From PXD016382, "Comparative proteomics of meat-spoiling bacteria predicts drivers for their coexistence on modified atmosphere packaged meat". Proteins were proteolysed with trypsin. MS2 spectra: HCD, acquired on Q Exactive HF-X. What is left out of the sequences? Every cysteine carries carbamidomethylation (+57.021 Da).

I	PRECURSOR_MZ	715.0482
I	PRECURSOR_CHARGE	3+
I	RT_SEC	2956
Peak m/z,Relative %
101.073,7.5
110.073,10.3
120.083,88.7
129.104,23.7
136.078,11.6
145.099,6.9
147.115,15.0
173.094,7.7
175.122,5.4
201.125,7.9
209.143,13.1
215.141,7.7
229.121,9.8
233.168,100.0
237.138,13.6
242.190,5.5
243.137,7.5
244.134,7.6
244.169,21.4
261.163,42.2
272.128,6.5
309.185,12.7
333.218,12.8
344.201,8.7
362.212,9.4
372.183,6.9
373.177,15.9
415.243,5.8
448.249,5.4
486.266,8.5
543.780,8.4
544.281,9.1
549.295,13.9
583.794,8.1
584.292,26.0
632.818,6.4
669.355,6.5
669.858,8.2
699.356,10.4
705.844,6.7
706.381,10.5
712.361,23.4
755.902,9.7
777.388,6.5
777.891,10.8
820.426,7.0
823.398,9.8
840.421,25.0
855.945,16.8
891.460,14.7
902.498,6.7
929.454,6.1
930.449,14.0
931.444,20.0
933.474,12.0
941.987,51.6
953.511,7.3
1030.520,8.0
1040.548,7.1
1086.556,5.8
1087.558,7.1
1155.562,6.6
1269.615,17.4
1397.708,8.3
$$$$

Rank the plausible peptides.
FLTAAEIKNDSIQYTDSVK
Confidence: 99%
Runners-up: nothing close

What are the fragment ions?
y1 (147.12), y3 (333.22), y4 (448.25), y5 (549.30), y6 (712.36), y7 (840.42), y8 (953.51), y9 (1040.55), y10 (1155.56), y11 (1269.62), y12 (1397.71), y12²⁺ (699.36), y13²⁺ (755.90), y14²⁺ (820.43), y15²⁺ (855.95), y16²⁺ (891.46), y17²⁺ (941.99), b2 (261.16), b3 (362.21), y1-H2O (129.10), y7-NH3 (823.40), y17-NH3²⁺ (933.47), b3-H2O (344.20), b4-H2O (415.24), b9-NH3²⁺ (486.27), b10-NH3 (1086.56), b10-NH3²⁺ (543.78), a2 (233.17), int TA-CO (145.10), int TA (173.09), int SI (201.13), int LT (215.14), int IK (242.19), int EI (243.14), int TAA (244.13), int AAE (272.13), int TAAE (373.18), imm. Q (101.07), imm. F (120.08), imm. Y (136.08), b10-NH3²⁺ M+1 (544.28), b10-NH3 M+1 (1087.56)

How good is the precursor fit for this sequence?
Calculation gives m/z 715.0354, hence an error of +17.9 ppm.

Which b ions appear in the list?
b2 and b3.